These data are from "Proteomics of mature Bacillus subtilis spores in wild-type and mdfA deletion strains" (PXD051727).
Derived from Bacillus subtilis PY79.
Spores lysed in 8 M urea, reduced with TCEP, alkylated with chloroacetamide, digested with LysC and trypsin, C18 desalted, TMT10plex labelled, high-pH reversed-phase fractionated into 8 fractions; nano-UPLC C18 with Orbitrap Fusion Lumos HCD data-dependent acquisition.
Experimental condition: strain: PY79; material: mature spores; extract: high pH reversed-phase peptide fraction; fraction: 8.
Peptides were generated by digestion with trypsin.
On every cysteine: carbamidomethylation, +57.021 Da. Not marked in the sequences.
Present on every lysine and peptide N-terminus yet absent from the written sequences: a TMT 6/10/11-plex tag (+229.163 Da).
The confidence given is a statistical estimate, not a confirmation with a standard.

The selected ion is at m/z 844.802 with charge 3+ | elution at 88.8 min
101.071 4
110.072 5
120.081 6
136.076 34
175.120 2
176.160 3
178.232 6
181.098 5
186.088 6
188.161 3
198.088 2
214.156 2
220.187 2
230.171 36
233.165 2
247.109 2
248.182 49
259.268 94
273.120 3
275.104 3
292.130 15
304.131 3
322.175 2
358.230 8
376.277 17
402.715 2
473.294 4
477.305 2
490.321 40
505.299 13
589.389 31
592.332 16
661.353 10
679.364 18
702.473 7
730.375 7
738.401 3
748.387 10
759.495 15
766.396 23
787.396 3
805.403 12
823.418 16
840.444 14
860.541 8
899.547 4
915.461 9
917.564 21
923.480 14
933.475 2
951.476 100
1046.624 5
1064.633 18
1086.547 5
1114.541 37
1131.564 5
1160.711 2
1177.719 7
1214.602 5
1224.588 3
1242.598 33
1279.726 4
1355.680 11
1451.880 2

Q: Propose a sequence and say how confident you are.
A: GAFSSSGQYQIIFGTGLVNK (prob. 0.99)

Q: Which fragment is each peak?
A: 101.071 imm Q, 120.081 imm F, 136.076 imm Y, 186.088 internal-GQ, 230.171 whole tag, 273.120 internal-SGQ, 292.130 internal-QY, 358.230 b(2), 376.277 y(1), 473.294 y(2)-NH3, 477.305 a(3), 490.321 y(2), 505.299 b(3), 589.389 y(3), 592.332 b(4), 661.353 b(5)-H2O, 679.364 b(5), 702.473 y(4), 738.401 a(6), 748.387 b(6)-H2O, 759.495 y(5), 766.396 b(6), 805.403 b(7)-H2O, 823.418 b(7), 860.541 y(6), 899.547 y(7)-H2O, 917.564 y(7), 923.480 a(8), 933.475 b(8)-H2O, 951.476 b(8), 1046.624 y(8)-H2O, 1064.633 y(8), 1086.547 a(9), 1114.541 b(9), 1177.719 y(9), 1214.602 a(10), 1224.588 b(10)-H2O, 1242.598 b(10), 1355.680 b(11)

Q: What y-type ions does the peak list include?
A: y1, y2, y3, y4, y5, y6, y7, y8 and y9.

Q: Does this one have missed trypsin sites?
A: It has none.

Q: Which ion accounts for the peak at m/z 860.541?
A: That peak, m/z 860.541, is y(6): the last 6 residues (TGLVNK), charge 1+.

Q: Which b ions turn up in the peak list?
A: b2, b3, b4, b5, b6, b7, b8, b9, b10 and b11.